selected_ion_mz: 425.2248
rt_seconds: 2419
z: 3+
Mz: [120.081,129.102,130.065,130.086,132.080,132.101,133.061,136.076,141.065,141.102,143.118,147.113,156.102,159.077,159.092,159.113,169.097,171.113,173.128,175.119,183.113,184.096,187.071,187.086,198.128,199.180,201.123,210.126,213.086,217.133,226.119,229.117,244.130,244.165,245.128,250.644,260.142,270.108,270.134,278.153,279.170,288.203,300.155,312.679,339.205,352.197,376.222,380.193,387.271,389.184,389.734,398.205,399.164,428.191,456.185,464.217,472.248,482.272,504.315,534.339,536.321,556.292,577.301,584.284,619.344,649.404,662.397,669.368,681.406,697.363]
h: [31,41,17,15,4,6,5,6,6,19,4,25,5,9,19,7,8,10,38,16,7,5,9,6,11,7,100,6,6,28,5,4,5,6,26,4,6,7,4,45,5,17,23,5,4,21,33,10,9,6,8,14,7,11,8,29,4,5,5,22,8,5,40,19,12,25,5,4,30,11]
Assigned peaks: 147.11: y1, 278.15: y2, 464.22: y4, 577.30: y5, 398.21: b4, 584.28: b5, 697.36: b6, 129.10: y1-H2O, 130.09: y1-NH3, 260.14: y2-H2O, 389.18: y3-H2O, 169.10: b2-NH3, 380.19: b4-H2O, 556.29: a5, 669.37: a6, 270.11: internal-GPD, 300.16: internal-LGE, 399.16: internal-PDW, 456.19: internal-GPDW, 159.09: imm W
Best match: KGPDWILGEMK
Assignment confidence: 0.99
PTMs: none | Share of listed intensity explained: 34% | Backbone bonds with an ion: 6 of 10 | Taxon: Mus musculus | Residues the ladder does not order: K1-D4, G8-E9

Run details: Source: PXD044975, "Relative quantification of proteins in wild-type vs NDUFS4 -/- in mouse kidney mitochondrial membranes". Sampled organism(s): Mus musculus. The digesting enzyme was trypsin. The fragmentation method was HCD, and the measurements were made on Q Exactive HF.